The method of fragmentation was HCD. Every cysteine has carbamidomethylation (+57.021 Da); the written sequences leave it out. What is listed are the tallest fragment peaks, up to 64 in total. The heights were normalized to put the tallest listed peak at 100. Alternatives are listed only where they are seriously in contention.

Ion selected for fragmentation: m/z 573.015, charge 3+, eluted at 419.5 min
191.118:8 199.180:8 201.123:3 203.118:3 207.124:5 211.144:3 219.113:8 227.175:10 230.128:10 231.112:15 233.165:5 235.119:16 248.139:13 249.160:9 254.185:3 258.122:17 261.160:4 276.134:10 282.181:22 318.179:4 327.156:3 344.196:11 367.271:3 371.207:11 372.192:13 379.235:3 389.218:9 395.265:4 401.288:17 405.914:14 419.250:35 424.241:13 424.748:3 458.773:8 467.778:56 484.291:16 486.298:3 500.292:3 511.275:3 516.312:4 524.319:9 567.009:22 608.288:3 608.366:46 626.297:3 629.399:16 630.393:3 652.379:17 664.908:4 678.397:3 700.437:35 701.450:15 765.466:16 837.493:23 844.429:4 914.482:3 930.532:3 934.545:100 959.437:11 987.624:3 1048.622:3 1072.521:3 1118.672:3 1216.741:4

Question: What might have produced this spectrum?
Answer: QFILPALPHAIDLLR
How sure: 99%

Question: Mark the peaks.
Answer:
199.180,int. IL-CO
207.124,int. PH-CO
211.144,int. LP
227.175,int. IL
233.165,int. FI-CO
235.119,int. PH
248.139,a_2
258.122,b_2-H2O
261.160,int. FI
276.134,b_2
282.181,int. LPA
371.207,b_3-H2O
372.192,b_3-NH3
379.235,int. PALP
389.218,b_3
395.265,int. ILPA
401.288,y_3
419.250,y_7++
458.773,y_8-H2O++
467.778,y_8++
484.291,b_4-H2O
500.292,b_9-H2O++
516.312,y_4
524.319,y_9++
567.009,prec-H2O+++
608.366,y_11++
629.399,y_5
652.379,b_6-H2O
664.908,y_12++
700.437,y_6
765.466,b_7-H2O
837.493,y_7
934.545,y_8
1118.672,y_10

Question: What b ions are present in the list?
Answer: b2 and b3.

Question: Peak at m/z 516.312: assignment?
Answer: The signal at m/z 516.312 corresponds to y_4, namely the last 4 residues (DLLR), charge 1+.